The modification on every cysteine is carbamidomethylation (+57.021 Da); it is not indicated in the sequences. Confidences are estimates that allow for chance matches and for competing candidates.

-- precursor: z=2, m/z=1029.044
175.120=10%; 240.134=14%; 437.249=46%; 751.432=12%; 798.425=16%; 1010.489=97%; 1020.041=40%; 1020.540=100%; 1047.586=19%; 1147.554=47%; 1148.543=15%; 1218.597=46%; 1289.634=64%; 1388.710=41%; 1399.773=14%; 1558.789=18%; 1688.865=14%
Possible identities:
1. QKLEGLVAAHPDVFDYVR, probability 99%
Theoretical neutral mass: 2056.0742 Da | Share of listed intensity explained: 93% | Bond coverage: 9 of 17 | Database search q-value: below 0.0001 | Species: Paracoccus denitrificans | Order taken from the database: Q1-E4, G5-L6, P11-D12, V13-D15, Y16-V17
Fragment ions:
175.120=10% [y1]; 240.134=14% [b2-NH3]; 437.249=46% [y3]; 751.432=12% [b7-NH3]; 798.425=16% [y6]; 1010.489=97% [y8]; 1020.041=40% [prec-H2O++]; 1020.540=100% [prec-NH3++]; 1047.586=19% [b10]; 1147.554=47% [y9]; 1148.543=15% [?]; 1218.597=46% [y10]; 1289.634=64% [y11]; 1388.710=41% [y12]; 1399.773=14% [?]; 1558.789=18% [y14]; 1688.865=14% [?]

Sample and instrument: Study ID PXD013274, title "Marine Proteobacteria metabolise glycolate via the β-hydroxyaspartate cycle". The sample derives from Paracoccus denitrificans PD1222. Sample details: strain: PD1222; material: cells; time: mid-exponential phase; extract: SDS lysate, tryptic peptides (SP3). Digested with trypsin. Note that the instrument was Q Exactive.